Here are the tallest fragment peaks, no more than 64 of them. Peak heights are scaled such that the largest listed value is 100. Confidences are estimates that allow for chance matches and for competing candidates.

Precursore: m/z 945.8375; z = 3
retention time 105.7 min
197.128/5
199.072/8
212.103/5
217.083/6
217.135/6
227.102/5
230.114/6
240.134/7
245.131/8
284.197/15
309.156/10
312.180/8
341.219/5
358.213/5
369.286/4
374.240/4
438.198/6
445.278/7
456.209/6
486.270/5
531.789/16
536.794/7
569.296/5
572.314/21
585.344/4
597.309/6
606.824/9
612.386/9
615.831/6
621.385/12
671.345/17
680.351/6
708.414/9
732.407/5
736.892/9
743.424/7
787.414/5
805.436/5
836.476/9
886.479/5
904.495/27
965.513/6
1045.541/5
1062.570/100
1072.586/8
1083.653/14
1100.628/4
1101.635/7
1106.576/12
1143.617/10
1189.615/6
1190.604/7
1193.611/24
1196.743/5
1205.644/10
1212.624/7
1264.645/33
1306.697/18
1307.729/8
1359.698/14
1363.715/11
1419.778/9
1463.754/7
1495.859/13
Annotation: 312.180 is y2, 621.385 is y5, 708.414 is y6, 836.476 is y7, 965.513 is y8, 1062.570 is y9, 531.789 is y9++, 1193.611 is y10, 597.309 is y10++, 1264.645 is y11, 1363.715 is y12, 197.128 is b2, 585.344 is b5, 732.407 is b6, 904.495 is b8, 1072.586 is b10, 1143.617 is b11, 1359.698 is b13, 1045.541 is y9-NH3, 886.479 is b8-H2O, 199.072 is internal SE-H2O, 212.103 is internal AAS-H2O, 217.083 is internal SE, 227.102 is internal PE, 230.114 is internal AAS, 240.134 is internal APA, 358.213 is internal PLF, 456.209 is internal PAASE, 486.270 is internal PLFQ, 569.296 is internal PAASEL
Candidate: VPLFQFTAPAASELVAMPEQSPLVHR
How sure: 90%
Could also be: PVLFQFTAPAASELVAMPEQSPLVHR, probability 10%
The order of two neighbouring residues is in doubt.
Elemental formula: C130H203N33O36S
Calculated mass: 2834.4789 Da
Precursor mass error: +4.1 ppm
Intensity explained: 56%
Bond coverage: 16 of 25
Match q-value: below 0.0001
Source protein: Aspartate ammonia-lyase (MXAN_3400, Q1D6X6)
Protein's organism: Myxococcus xanthus
Likely interfering peptide: IGLIGGGQIGGNLALLAVQK, charge 2, m/z 946.57; its peaks: 284.197 is b3, 374.240 is y3, 445.278 is y4, 1083.653 is y11, 1196.743 is y12, 1495.859 is y16

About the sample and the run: Sample source (organism): Myxococcus xanthus DK 1622. Sample conditions: strain: DK1622 derivative. Digest: trypsin. Spectra were acquired on Q Exactive.